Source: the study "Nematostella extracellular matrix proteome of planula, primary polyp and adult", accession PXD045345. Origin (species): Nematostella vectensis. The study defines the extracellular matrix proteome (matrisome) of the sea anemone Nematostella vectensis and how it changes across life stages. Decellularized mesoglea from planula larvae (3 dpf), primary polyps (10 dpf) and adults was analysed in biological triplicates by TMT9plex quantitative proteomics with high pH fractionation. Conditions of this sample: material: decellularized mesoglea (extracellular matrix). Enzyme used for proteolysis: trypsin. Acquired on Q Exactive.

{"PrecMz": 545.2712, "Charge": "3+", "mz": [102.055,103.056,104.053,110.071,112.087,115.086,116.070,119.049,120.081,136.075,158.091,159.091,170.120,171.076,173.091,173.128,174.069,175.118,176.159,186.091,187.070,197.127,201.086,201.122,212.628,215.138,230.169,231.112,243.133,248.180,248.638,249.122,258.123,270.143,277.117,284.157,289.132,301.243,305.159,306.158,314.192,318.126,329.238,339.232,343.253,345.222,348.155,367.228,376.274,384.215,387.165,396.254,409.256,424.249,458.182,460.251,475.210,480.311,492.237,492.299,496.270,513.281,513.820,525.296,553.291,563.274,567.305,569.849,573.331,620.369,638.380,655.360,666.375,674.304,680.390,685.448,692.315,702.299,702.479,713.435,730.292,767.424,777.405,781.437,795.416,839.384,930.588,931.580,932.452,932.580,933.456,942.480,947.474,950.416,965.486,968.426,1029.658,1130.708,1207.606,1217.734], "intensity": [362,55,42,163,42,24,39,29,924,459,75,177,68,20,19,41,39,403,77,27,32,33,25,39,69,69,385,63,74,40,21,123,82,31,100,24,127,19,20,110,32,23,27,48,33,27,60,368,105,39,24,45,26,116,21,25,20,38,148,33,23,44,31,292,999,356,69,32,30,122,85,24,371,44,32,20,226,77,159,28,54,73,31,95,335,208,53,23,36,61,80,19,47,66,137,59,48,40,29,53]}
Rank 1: (tmt)-HGELEFEAWMR
P(correct): 99%
Modified residues: a TMT 6/10/11-plex tag on the N-terminus | Molecular formula: C71[13C]4H109N18[15N]O20S | Theoretical neutral mass: 1632.7922 Da | Error: -0.2 ppm | Explained intensity: 71% | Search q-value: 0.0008 | Protein: Class II aldolase/adducin N-terminal domain-containing protein (NEMVEDRAFT_v1g99928, A7S0I1) | Location: 312-322 | Neutral mass: 1632.792 Da | Stretches of unproven order: none
Fragment assignments: y1 = 175.118 | y2 = 306.158 | y3 = 492.237 | y4 = 563.274 | y5 = 692.315 | y6 = 839.384 | y7 = 968.426 | b1 = 367.228 | b2 = 424.249 | b2^2 = 212.628 | b3 = 553.291 | b4 = 666.375 | b5 = 795.416 | b6 = 942.480 | y1-17 = 158.091 | y2-17 = 289.132 | y3-17 = 475.210 | y5-18 = 674.304 | y7-18 = 950.416 | b5-18 = 777.405 | a1 = 339.232 | a2 = 396.254 | a3 = 525.296 | a4 = 638.380 | a5 = 767.424 | EA-28 internal = 173.091 | GE internal = 187.070 | EA internal = 201.086 | EL-28 internal = 215.138 | EL internal = 243.133 | EF-28 internal = 249.122 | AW internal = 258.123 | EF internal = 277.117 | WM internal = 318.126 | FEA internal = 348.155 | EAW internal = 387.165 | immonium E = 102.055 | immonium M = 104.053 | immonium H = 110.071 | immonium R-17 = 112.087 | immonium F = 120.081 | immonium W = 159.091 | cleaved tag = 230.169